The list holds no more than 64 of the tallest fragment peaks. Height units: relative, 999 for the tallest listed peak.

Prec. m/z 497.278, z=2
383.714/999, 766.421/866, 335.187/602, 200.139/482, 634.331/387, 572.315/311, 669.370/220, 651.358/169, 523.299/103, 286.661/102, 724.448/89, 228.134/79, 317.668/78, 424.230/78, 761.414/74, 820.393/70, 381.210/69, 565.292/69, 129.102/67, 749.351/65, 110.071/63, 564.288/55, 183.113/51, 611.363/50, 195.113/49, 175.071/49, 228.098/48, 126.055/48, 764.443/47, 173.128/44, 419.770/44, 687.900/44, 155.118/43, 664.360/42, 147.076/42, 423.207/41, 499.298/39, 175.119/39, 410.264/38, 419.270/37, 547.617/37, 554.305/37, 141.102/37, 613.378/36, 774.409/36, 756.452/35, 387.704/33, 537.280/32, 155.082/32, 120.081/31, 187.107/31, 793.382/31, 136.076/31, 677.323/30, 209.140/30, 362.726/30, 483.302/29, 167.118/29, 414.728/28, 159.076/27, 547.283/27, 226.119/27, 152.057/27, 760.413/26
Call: NIPPPSVNR (firm)
Monoisotopic mass: 992.5403 Da
Intensity explained: 60%
Cleavages seen: 4 of 8
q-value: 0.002
Taxon: Homo sapiens
Order taken from the database: N1-I2, P5-N8
Identified fragments:
internal PP-CO	167.118
y1	175.119
internal SV	187.107
internal PP	195.113
a2	200.139
b2	228.134
y5++	286.661
y6++	335.187
y7++	383.714
y5-H2O	554.305
y5	572.315
y6-H2O	651.358
y6	669.370
y7	766.421

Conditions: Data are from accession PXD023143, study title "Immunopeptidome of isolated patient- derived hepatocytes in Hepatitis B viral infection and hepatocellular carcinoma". Derived from Homo sapiens. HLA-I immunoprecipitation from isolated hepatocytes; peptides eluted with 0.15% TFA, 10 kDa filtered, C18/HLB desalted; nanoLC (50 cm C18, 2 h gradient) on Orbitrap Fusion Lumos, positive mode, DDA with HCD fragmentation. Conditions of this sample: extract: HLA-I bound peptides (immunoprecipitation). Keep in mind that nobody digested this sample with a protease before measuring it. The peptide ions were fragmented by HCD; the mass spectrometer was Orbitrap Fusion Lumos.